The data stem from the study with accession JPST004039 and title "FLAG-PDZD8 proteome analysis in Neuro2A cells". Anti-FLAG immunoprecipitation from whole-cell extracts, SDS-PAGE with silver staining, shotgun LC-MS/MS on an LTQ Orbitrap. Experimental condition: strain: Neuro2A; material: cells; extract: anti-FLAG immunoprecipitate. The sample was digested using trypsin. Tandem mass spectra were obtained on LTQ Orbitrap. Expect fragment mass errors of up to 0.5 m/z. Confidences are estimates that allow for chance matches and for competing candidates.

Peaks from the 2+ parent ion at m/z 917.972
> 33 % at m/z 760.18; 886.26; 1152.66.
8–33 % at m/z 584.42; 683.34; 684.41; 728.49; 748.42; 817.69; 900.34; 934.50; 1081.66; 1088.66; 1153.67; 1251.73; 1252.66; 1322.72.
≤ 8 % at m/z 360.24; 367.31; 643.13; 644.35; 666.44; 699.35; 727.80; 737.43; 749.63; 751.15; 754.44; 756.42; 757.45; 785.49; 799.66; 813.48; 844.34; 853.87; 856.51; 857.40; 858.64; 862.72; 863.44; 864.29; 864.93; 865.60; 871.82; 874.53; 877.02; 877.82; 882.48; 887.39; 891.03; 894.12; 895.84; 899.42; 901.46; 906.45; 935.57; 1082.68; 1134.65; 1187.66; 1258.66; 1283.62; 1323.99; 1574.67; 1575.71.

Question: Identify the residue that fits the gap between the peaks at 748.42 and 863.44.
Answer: They sit 115.02 apart, and that matches aspartate (D) (residue mass 115.03).

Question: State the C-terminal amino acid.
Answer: Residue: lysine (K).

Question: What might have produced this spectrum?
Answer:
- SNDPVAVAFADM(+15.99)LKVNK (confident)

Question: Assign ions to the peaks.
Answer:
360.24: y3+
748.42: y6+
863.44: y7+
934.50: y8+
1081.66: y9+
1152.66: y10+
1251.73: y11+
1322.72: y12+
760.18: y14++
817.69: y15++
874.53: y16++
683.34: b7+
754.44: b8+
901.46: b9+
1574.67: b15+
1134.65: y10-H2O+
666.44: b7-NH3+
737.43: b8-NH3+
584.42: y5-NH3+ or b6+
684.41: b7+ iso1
864.29: y7+ iso1
935.57: y8+ iso1
1082.68: y9+ iso1
1153.67: y10+ iso1
1252.66: y11+ iso1
1575.71: b15+ iso1